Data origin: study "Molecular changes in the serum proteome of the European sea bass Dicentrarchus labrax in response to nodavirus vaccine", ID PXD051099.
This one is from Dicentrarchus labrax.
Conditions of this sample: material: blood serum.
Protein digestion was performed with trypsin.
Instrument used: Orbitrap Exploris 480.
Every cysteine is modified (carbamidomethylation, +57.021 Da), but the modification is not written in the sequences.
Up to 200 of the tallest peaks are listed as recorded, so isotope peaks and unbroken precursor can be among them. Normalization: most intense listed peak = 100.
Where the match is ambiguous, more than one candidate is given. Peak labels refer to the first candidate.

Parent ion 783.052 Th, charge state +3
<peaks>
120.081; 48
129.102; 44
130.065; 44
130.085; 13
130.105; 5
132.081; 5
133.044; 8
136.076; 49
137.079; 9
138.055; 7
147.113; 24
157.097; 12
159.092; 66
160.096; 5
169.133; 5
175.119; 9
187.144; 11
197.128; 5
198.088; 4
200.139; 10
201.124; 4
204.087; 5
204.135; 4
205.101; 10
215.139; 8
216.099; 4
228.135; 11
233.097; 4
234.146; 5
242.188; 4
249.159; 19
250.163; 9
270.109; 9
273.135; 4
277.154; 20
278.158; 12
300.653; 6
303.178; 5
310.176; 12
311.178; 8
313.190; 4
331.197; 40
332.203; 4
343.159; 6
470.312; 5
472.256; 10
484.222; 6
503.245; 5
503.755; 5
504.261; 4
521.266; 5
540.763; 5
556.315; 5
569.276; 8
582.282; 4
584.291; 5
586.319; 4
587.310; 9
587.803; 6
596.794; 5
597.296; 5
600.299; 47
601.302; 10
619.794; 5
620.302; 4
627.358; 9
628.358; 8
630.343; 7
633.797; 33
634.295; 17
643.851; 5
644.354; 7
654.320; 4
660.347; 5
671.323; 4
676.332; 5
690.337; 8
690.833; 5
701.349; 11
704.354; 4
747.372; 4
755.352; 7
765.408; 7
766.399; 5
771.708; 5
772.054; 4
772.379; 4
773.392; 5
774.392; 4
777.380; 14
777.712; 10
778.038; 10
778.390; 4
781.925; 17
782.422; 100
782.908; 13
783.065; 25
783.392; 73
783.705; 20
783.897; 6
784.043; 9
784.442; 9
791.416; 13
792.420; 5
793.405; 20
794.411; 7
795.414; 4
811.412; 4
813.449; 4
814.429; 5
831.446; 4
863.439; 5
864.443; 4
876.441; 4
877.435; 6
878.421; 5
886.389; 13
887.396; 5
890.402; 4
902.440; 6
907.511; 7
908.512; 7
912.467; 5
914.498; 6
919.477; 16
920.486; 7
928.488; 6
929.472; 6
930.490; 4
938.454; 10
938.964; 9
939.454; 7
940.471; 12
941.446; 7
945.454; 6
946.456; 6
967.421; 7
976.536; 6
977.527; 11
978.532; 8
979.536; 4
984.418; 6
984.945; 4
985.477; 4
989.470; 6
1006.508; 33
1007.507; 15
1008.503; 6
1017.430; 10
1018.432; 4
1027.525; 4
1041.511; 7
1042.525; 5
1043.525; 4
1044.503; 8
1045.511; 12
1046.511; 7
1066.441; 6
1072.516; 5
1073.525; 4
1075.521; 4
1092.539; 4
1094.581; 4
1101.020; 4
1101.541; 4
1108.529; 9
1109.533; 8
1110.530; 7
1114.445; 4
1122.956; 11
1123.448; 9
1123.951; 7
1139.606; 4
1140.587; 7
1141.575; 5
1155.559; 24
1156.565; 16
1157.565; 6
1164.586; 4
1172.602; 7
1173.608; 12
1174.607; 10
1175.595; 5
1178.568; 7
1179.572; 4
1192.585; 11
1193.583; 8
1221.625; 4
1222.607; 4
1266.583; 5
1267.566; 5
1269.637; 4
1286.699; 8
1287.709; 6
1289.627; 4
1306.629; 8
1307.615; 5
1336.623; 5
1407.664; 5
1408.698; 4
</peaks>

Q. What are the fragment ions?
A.
F immonium 120.081
y(1)-H2O 129.102
y(1)-NH3 130.085
y(1)-H2O 13C 130.105
C(cam) immonium 133.044
Y immonium 136.076
Y immonium 13C 137.079
y(1) 147.113
W immonium 159.092
W immonium 13C 160.096
y(2) 204.135
b(4) 470.312
y(5) 472.256
y(9)++ 503.755
y(9)++ 13C 504.261
b(8)++ 521.266
b(9)-H2O++ 569.276
y(10)-H2O++ 587.803
y(10)++ 596.794
y(10)++ 13C 597.296
b(5) 630.343
b(10)++ 671.323
y(12)++ 704.354
a(6) 765.408
p-NH3+++ 777.380
p-NH3+++ 13C 777.712
y(7) 791.416
y(7) 13C 792.420
b(6) 793.405
b(6) 13C 794.411
b(6) 13C2 795.414
y(8)-NH3 902.440
y(8) 919.477
y(8) 13C 920.486
b(14)++ 938.454
b(14)++ 13C 938.964
b(7) 940.471
y(9)-NH3 989.470
y(9) 1006.508
y(9) 13C 1007.507
y(9) 13C2 1008.503
b(8) 1041.511
y(17)++ 1045.511
b(17)++ 1072.516
b(18)++ 1101.020
b(9) 1155.559
b(9) 13C 1156.565
b(9) 13C2 1157.565
y(10) 1192.585
y(10) 13C 1193.583
y(11)-NH3 1289.627
y(11) 1306.629
y(12) 1407.664

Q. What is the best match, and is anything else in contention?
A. TRLVCYFTNWSQYRPGNGK [0.99]

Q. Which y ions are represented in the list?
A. y1, y2, y5, y7, y8, y9, y10, y11, y12 and y17.

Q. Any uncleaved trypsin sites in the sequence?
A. 1 missed, following R2.

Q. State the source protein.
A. chitinase (A0A8C4EXT0), residues 21 to 39; number of other genes with the same peptide: 4.